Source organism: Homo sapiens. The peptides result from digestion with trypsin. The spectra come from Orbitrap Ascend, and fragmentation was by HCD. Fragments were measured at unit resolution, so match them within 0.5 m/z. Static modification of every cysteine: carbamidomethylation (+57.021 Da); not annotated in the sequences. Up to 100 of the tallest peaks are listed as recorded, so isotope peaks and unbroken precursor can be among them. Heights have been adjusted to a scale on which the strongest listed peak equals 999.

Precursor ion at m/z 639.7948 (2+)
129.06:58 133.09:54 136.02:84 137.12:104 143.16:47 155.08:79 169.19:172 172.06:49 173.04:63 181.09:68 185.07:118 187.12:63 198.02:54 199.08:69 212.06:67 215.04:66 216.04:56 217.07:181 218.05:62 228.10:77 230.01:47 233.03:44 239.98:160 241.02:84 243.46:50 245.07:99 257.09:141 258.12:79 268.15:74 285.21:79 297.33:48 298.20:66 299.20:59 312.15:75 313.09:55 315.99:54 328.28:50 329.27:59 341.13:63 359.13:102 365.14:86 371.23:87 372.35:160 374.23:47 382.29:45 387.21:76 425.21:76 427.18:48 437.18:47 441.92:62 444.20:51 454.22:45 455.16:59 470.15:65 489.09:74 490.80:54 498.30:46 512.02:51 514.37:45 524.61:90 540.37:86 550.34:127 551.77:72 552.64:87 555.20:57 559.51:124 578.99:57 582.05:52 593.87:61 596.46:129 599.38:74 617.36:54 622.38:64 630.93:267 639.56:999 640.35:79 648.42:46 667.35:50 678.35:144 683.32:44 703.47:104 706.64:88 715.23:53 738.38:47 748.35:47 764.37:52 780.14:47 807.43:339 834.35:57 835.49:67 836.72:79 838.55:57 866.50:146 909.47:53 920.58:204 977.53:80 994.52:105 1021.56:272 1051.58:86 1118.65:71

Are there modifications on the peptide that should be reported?
Yes. Reportable: a heavy SILAC label on R10.

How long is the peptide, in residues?
The peptide has 10 residues.

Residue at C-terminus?
Arginine, symbol R.

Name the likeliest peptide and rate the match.
CPTLEQYAMR(+10.01) (very strong, 99%)

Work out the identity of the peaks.
m/z 807.43: y6
m/z 1021.56: y8
m/z 630.93: prec-H2O++
m/z 920.58: y7
m/z 678.35: y5
m/z 550.34: y4
m/z 185.07: y1
m/z 359.13: b3
m/z 136.02: imm. Y
m/z 258.12: b2
m/z 387.21: y3
m/z 1118.65: y9
m/z 298.20: y2-H2O
m/z 341.13: b3-H2O
m/z 133.09: a1
m/z 454.22: b4-H2O

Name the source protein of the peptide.
T-complex protein 1 subunit epsilon (CCT5, P48643), residues 440 to 449.

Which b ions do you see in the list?
b2 and b3.

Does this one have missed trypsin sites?
No site was missed.

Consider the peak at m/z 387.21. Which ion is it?
The annotation at m/z 387.21 is y3, which stands for the last 3 residues (AMR), charge 1+.